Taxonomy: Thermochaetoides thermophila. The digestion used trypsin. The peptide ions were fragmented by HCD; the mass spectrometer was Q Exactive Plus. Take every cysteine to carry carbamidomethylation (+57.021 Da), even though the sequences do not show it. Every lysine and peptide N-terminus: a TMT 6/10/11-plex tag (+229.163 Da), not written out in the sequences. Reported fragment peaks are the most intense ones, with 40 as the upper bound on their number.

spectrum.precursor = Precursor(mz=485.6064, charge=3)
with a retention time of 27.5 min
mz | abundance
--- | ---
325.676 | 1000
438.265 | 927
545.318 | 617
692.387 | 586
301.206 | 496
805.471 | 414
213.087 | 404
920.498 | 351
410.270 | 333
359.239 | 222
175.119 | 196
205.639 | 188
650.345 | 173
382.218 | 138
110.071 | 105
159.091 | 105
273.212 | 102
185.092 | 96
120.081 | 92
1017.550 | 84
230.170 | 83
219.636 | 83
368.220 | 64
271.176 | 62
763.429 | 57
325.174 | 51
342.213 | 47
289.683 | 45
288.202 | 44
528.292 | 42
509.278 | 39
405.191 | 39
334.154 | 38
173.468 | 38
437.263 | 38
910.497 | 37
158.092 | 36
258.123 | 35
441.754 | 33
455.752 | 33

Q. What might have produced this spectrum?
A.
- AHPDLFWALR, 0.99

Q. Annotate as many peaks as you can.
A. {"175.119": "y1", "288.202": "y2", "359.239": "y3", "545.318": "y4", "692.387": "y5", "805.471": "y6", "920.498": "y7", "1017.550": "y8", "509.278": "y8 2+", "301.206": "b1", "438.265": "b2", "219.636": "b2 2+", "650.345": "b4", "325.676": "b4 2+", "763.429": "b5", "382.218": "b5 2+", "910.497": "b6", "455.752": "b6 2+", "158.092": "y1-NH3", "271.176": "y2-NH3", "342.213": "y3-NH3", "528.292": "y4-NH3", "273.212": "a1", "410.270": "a2", "185.092": "internal PD-CO", "213.087": "internal PD", "258.123": "internal WA", "334.154": "internal FW", "405.191": "internal FWA", "110.071": "imm(H)", "120.081": "imm(F)", "159.091": "imm(W)", "230.170": "cleaved tag"}

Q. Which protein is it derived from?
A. FAD-binding PCMH-type domain-containing protein (CTHT_0069200, G0SH96, Chaetomium thermophilum), residues 296 to 305.

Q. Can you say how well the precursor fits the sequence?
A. We calculate m/z 485.6084, so the error is -4.1 ppm.

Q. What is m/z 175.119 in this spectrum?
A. m/z 175.119 is identified as y1, representing the last residue (R), charge 1+.

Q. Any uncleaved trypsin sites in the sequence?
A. Zero.